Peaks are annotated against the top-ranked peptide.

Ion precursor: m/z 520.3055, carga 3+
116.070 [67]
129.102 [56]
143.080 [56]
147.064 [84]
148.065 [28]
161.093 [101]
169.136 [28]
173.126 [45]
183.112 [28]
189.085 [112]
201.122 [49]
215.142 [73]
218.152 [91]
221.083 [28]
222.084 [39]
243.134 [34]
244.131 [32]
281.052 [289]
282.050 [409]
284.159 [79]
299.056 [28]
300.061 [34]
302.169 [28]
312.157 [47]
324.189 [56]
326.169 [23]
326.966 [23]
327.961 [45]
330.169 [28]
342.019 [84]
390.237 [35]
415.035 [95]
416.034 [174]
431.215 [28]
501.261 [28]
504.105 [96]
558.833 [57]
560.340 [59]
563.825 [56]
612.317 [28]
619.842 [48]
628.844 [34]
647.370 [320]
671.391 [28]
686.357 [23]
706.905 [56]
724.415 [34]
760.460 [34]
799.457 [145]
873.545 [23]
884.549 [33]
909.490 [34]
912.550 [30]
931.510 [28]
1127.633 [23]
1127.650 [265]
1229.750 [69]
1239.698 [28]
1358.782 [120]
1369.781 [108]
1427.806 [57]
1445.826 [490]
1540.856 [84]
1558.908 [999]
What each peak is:
390.24 → y3
560.34 → y5
647.37 → y6
324.19 → y6^2
760.46 → y7
873.55 → y8
558.83 → y10^2
1229.75 → y11
1358.78 → y12
1445.83 → y13
201.12 → b2
330.17 → b3
799.46 → b7
912.55 → b8
706.91 → b13^2
129.10 → y1-18
244.13 → y2-18
671.39 → y12-17^2
1427.81 → y13-18
183.11 → b2-18
312.16 → b3-18
173.13 → a2
302.17 → a3
884.55 → a8
1558.91 → precursor
Interpretation: ISEIKDLLSGIKDK
Match confidence: 99%
Alternative assignments: -
Formula: C69H123N17O23
Calculated mass: 1557.8978 Da
Error: -2.0 ppm
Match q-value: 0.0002
Precursor neutral mass: 1557.895 Da
Residues whose order the peaks leave open: K5-D6, G10-I11, K12-D13

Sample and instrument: Protein cleavage by trypsin. These spectra were measured on TripleTOF 6600+.